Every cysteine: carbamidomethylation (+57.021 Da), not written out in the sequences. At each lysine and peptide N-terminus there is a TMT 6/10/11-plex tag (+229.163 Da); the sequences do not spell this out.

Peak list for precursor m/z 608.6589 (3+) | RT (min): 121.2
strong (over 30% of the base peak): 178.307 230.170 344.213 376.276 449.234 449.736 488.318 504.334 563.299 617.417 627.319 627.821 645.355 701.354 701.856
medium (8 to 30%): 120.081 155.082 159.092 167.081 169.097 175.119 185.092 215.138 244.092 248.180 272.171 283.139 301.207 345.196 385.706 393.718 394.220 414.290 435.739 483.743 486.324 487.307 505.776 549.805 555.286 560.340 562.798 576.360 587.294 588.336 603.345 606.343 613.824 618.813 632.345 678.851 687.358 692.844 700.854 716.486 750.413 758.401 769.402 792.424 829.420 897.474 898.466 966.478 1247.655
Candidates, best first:
1. NPFGPGQFFDLSIR	confident, 99%
Modified residues: only the fixed ones
Chemical formula: C83[13C]4H127N20[15N]O22
Monoisotopic mass: 1822.9569 Da
Bond coverage: 8 of 13
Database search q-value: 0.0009
Ion assignments:
immonium F	120.08
y1	175.12
whole tag	230.17
b1	344.21
y4	488.32
a3	560.34
b3	588.34
y5	603.35
b4	645.36
y6	750.41
y7	897.47

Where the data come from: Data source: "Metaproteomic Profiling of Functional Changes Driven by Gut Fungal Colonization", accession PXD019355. This sample is of Mus musculus origin. Conditions of this sample: material: jejunal tissue. Proteins were subjected to digestion with trypsin. Peptides were fragmented with HCD and the spectra were recorded on Orbitrap Fusion Lumos.